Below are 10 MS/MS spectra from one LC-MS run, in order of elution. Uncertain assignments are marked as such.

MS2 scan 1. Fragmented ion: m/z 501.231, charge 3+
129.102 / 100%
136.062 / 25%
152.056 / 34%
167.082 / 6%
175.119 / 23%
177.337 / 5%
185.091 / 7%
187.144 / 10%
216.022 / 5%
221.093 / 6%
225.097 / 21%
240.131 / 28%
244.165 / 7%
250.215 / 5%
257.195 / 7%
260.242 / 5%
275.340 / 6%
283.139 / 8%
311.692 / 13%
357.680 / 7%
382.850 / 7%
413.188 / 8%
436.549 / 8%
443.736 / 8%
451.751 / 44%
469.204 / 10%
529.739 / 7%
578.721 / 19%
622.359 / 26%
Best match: no reliable match

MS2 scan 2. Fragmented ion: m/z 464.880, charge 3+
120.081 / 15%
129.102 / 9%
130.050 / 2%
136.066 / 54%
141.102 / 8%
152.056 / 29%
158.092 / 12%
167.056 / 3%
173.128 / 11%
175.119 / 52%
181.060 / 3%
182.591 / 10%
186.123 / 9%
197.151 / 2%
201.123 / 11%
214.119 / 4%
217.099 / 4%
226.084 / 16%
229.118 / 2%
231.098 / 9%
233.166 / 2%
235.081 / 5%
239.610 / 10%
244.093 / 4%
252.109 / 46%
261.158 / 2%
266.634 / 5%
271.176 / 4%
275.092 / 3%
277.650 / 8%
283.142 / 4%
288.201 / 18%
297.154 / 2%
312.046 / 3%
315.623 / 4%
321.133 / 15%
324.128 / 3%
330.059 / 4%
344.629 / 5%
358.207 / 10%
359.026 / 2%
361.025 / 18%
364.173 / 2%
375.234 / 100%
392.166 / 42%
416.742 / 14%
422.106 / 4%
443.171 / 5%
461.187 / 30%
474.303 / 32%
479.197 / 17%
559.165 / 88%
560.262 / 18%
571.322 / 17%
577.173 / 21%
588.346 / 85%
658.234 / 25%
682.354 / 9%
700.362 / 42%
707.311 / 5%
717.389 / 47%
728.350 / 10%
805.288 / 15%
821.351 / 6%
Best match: HNS(+79.97)ASVENVSLR (confident, 98%)
Elemental formula: C53H90N19O23P | Matched intensity: 71% | Cleavages seen: 8 of 11 | Protein: Insulin receptor substrate 2 (IRS2, Q9Y4H2)
Assignments:
120.081 / 15% ?
129.102 / 9% ?
130.050 / 2% ?
136.066 / 54% ?
141.102 / 8% ?
152.056 / 29% ?
158.092 / 12% y1-NH3
167.056 / 3% ?
173.128 / 11% SL-CO internal
175.119 / 52% y1
181.060 / 3% ?
182.591 / 10% ?
186.123 / 9% NV-CO internal
197.151 / 2% ?
201.123 / 11% SL internal
214.119 / 4% NV internal
217.099 / 4% ?
226.084 / 16% EN-H2O internal
229.118 / 2% VE internal
231.098 / 9% ?
233.166 / 2% ?
235.081 / 5% b2-NH3
239.610 / 10% ?
244.093 / 4% EN internal
252.109 / 46% b2
261.158 / 2% ?
266.634 / 5% ?
271.176 / 4% y2-NH3
275.092 / 3% ?
277.650 / 8% ?
283.142 / 4% ?
288.201 / 18% y2
297.154 / 2% ?
312.046 / 3% ?
315.623 / 4% ?
321.133 / 15% b3-H3PO4
324.128 / 3% ?
330.059 / 4% ?
344.629 / 5% ?
358.207 / 10% y3-NH3
359.026 / 2% ?
361.025 / 18% ?
364.173 / 2% ?
375.234 / 100% y3
392.166 / 42% b4-H3PO4
416.742 / 14% ?
422.106 / 4% ?
443.171 / 5% ?
461.187 / 30% ?
474.303 / 32% y4
479.197 / 17% b5-H3PO4
559.165 / 88% b5-H2O
560.262 / 18% ?
571.322 / 17% y5-NH3
577.173 / 21% b5
588.346 / 85% y5
658.234 / 25% b6-H2O
682.354 / 9% ?
700.362 / 42% y6-NH3
707.311 / 5% b7-H3PO4
717.389 / 47% y6
728.350 / 10% ?
805.288 / 15% b7
821.351 / 6% b8-H3PO4

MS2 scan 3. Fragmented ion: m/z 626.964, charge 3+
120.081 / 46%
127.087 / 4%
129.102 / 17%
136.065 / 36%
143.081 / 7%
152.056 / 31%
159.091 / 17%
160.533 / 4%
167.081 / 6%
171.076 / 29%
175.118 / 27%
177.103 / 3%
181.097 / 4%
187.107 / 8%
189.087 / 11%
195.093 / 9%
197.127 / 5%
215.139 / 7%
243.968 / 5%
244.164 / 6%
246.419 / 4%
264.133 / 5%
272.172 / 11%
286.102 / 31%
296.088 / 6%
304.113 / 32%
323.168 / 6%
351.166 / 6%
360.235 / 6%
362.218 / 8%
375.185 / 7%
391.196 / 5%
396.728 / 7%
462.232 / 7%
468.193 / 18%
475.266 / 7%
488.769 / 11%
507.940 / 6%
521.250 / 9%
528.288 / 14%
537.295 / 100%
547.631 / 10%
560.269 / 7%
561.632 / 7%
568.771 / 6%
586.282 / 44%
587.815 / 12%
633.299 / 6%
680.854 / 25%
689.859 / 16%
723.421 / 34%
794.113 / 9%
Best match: STDVGFTPPSS(+79.97)PPTRPR (fairly confident, 90%) / STDVGFTPPS(+79.97)SPPTRPR (doubtful, 5%)
These differ only in where the modification sits.
Elemental formula: C78H124N23O29P | Matched intensity: 55% | Cleavages seen: 6 of 16 | Protein: Kinesin-like protein KIF21B (KIF21B, O75037)
Assignments (top candidate):
120.081 / 46% imm(F)
127.087 / 4% ?
129.102 / 17% ?
136.065 / 36% ?
143.081 / 7% ?
152.056 / 31% ?
159.091 / 17% ?
160.533 / 4% ?
167.081 / 6% ?
171.076 / 29% b2-H2O
175.118 / 27% y1
177.103 / 3% ?
181.097 / 4% ?
187.107 / 8% ?
189.087 / 11% b2
195.093 / 9% ?
197.127 / 5% ?
215.139 / 7% ?
243.968 / 5% ?
244.164 / 6% ?
246.419 / 4% ?
264.133 / 5% ?
272.172 / 11% y2
286.102 / 31% b3-H2O
296.088 / 6% ?
304.113 / 32% b3
323.168 / 6% ?
351.166 / 6% ?
360.235 / 6% ?
362.218 / 8% y6++
375.185 / 7% ?
391.196 / 5% ?
396.728 / 7% y7-H3PO4++
462.232 / 7% ?
468.193 / 18% ?
475.266 / 7% ?
488.769 / 11% y9-H3PO4++
507.940 / 6% ?
521.250 / 9% ?
528.288 / 14% ?
537.295 / 100% y10-H3PO4++
547.631 / 10% ?
560.269 / 7% ?
561.632 / 7% ?
568.771 / 6% ?
586.282 / 44% y10++
587.815 / 12% y11-H3PO4++
633.299 / 6% ?
680.854 / 25% ?
689.859 / 16% y13-H3PO4++
723.421 / 34% y6
794.113 / 9% ?

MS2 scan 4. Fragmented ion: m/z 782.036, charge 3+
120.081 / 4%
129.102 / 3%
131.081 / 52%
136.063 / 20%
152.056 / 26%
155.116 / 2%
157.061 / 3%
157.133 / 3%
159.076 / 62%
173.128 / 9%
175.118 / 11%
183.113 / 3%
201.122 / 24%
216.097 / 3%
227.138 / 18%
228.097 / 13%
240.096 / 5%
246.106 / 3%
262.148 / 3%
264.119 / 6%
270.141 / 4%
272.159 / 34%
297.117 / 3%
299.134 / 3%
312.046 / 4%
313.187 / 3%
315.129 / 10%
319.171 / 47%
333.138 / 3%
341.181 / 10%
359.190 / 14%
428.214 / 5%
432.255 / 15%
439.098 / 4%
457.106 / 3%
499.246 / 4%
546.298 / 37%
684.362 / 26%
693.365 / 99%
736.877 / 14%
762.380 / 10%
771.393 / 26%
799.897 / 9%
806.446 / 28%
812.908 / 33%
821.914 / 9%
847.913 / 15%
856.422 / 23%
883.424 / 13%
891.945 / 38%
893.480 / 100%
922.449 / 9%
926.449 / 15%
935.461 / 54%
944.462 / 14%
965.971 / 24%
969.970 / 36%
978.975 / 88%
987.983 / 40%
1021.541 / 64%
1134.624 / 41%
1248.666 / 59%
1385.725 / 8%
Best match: not identified

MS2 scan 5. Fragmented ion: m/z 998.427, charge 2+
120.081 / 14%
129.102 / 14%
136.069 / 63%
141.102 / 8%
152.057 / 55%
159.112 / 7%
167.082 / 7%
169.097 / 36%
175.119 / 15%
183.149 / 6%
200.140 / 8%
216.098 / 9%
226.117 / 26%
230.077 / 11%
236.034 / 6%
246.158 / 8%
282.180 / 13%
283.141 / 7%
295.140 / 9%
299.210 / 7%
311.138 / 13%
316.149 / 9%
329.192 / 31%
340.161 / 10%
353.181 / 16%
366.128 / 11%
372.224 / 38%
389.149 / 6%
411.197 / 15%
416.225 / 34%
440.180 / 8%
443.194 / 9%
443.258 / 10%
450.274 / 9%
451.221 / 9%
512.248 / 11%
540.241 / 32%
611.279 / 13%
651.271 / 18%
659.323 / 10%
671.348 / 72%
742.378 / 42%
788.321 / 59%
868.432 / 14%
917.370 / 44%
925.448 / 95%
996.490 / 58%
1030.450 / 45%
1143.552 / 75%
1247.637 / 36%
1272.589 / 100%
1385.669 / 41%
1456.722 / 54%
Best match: ISDYFEFAGGS(+79.97)APGTSPGR (confident, 99%)
Elemental formula: C85H123N22O32P | Matched intensity: 51% | Cleavages seen: 7 of 18 | Protein: Serine/threonine-protein kinase tousled-like 2 (TLK2, Q86UE8)
Assignments:
120.081 / 14% imm(F)
129.102 / 14% ?
136.069 / 63% ?
141.102 / 8% AP-CO internal
152.057 / 55% ?
159.112 / 7% ?
167.082 / 7% ?
169.097 / 36% AP internal
175.119 / 15% y1
183.149 / 6% ?
200.140 / 8% ?
216.098 / 9% ?
226.117 / 26% APG internal
230.077 / 11% ?
236.034 / 6% ?
246.158 / 8% ?
282.180 / 13% ?
283.141 / 7% ?
295.140 / 9% ?
299.210 / 7% ?
311.138 / 13% YF internal
316.149 / 9% b3
329.192 / 31% y3
340.161 / 10% ?
353.181 / 16% ?
366.128 / 11% SDY internal
372.224 / 38% ?
389.149 / 6% ?
411.197 / 15% ?
416.225 / 34% y4
440.180 / 8% YFE internal
443.194 / 9% ?
443.258 / 10% ?
450.274 / 9% ?
451.221 / 9% ?
512.248 / 11% ?
540.241 / 32% ?
611.279 / 13% ?
651.271 / 18% ?
659.323 / 10% ?
671.348 / 72% y7
742.378 / 42% y8
788.321 / 59% ?
868.432 / 14% y10-H3PO4
917.370 / 44% ?
925.448 / 95% y11-H3PO4
996.490 / 58% y12-H3PO4
1030.450 / 45% b9
1143.552 / 75% y13-H3PO4
1247.637 / 36% ?
1272.589 / 100% y14-H3PO4
1385.669 / 41% ?
1456.722 / 54% ?

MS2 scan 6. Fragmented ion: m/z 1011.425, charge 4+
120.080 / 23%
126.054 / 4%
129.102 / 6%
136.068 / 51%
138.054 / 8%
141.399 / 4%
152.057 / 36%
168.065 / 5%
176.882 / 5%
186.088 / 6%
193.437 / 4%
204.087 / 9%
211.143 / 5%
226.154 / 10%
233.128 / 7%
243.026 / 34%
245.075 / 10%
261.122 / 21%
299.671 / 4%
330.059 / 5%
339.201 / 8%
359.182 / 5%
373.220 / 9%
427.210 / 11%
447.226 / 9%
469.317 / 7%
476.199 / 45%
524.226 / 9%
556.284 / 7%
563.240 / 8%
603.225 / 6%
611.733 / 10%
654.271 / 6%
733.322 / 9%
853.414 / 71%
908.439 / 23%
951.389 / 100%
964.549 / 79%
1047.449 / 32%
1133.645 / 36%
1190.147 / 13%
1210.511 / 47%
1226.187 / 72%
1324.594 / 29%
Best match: RANFDEENAYFEDEEEDSSNVDLPYIPAENS(+79.97)PTR (tentative, 60%)
Assignments:
120.080 / 23% imm(F)
126.054 / 4% ?
129.102 / 6% ?
136.068 / 51% ?
138.054 / 8% ?
141.399 / 4% ?
152.057 / 36% ?
168.065 / 5% ?
176.882 / 5% ?
186.088 / 6% AN internal
193.437 / 4% ?
204.087 / 9% ?
211.143 / 5% LP internal
226.154 / 10% ?
233.128 / 7% PY-CO internal
243.026 / 34% ?
245.075 / 10% DE internal
261.122 / 21% PY internal
299.671 / 4% ?
330.059 / 5% ?
339.201 / 8% ?
359.182 / 5% ?
373.220 / 9% y3
427.210 / 11% y8-H3PO4++
447.226 / 9% ?
469.317 / 7% ?
476.199 / 45% y8++
524.226 / 9% b9++
556.284 / 7% y5-H3PO4
563.240 / 8% ?
603.225 / 6% ?
611.733 / 10% ?
654.271 / 6% ?
733.322 / 9% b6
853.414 / 71% y8-H3PO4
908.439 / 23% ?
951.389 / 100% y8
964.549 / 79% ?
1047.449 / 32% b9
1133.645 / 36% ?
1190.147 / 13% ?
1210.511 / 47% b10
1226.187 / 72% ?
1324.594 / 29% y11

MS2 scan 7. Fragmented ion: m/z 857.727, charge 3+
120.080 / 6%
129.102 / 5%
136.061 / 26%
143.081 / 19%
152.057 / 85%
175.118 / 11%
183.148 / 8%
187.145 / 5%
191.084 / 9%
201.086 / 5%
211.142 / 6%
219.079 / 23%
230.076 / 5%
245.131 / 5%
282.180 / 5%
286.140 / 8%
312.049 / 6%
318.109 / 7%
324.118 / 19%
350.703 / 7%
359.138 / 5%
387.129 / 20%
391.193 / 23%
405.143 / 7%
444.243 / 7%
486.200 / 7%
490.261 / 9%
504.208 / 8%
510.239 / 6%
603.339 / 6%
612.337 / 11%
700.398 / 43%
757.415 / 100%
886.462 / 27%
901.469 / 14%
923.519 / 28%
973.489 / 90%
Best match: SMADVLGDGGNSS(+79.97)LTISEGPIVSER (doubtful, 35%) / SMADVLGDGGNSSLT(+79.97)ISEGPIVSER (doubtful, 30%) / SMADVLGDGGNS(+79.97)SLTISEGPIVSER (doubtful, 20%)
These differ only in where the modification sits.
Protein: Protein ELYS (AHCTF1, Q8WYP5)
Assignments (top candidate):
120.080 / 6% ?
129.102 / 5% ?
136.061 / 26% ?
143.081 / 19% ?
152.057 / 85% ?
175.118 / 11% y1
183.148 / 8% PI-CO internal
187.145 / 5% ?
191.084 / 9% a2
201.086 / 5% ?
211.142 / 6% PI internal
219.079 / 23% b2
230.076 / 5% GDG internal
245.131 / 5% ?
282.180 / 5% ?
286.140 / 8% ADV internal
312.049 / 6% ?
318.109 / 7% MAD internal
324.118 / 19% ?
350.703 / 7% y6++
359.138 / 5% ?
387.129 / 20% b4-H2O
391.193 / 23% y3
405.143 / 7% b4
444.243 / 7% ?
486.200 / 7% b5-H2O
490.261 / 9% y4
504.208 / 8% b5
510.239 / 6% ?
603.339 / 6% y5
612.337 / 11% ?
700.398 / 43% y6
757.415 / 100% y7
886.462 / 27% y8
901.469 / 14% ?
923.519 / 28% ?
973.489 / 90% y9

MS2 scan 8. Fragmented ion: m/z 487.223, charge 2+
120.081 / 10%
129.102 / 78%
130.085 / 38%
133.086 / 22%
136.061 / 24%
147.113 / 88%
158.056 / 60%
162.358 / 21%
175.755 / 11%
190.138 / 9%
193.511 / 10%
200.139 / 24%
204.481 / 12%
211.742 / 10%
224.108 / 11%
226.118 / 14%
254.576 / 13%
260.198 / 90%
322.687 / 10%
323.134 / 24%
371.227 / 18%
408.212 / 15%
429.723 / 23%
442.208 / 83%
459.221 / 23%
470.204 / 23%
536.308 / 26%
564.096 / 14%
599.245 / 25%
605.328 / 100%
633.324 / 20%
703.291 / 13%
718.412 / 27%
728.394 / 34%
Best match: not identified

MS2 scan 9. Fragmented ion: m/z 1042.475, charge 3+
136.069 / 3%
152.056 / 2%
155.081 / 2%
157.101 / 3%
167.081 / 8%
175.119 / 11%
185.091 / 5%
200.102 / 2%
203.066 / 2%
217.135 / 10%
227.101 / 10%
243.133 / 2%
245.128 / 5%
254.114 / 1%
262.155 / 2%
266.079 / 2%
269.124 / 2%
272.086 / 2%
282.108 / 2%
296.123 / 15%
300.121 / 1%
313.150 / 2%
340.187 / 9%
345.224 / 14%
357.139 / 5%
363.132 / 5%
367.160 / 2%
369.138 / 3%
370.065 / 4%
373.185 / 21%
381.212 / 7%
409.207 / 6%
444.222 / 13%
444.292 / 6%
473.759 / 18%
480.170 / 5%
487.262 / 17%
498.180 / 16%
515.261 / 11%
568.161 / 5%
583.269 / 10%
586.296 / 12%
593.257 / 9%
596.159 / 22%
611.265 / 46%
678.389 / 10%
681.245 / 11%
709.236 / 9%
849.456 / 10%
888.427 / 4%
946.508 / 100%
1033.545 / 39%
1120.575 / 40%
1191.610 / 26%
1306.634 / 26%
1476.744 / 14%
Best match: unassigned

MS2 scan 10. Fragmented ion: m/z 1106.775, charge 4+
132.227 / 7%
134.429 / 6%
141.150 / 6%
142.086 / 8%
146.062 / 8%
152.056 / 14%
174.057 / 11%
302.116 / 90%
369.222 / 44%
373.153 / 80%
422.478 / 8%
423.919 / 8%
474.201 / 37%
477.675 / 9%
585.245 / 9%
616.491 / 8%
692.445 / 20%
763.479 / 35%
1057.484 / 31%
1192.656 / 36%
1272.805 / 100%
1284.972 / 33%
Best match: not identified

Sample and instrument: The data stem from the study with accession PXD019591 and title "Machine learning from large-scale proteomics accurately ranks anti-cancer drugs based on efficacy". The analysed material came from Homo sapiens. Sample details: material: cancer cell line. The peptides result from digestion with trypsin. Instrument of acquisition: Q Exactive Plus.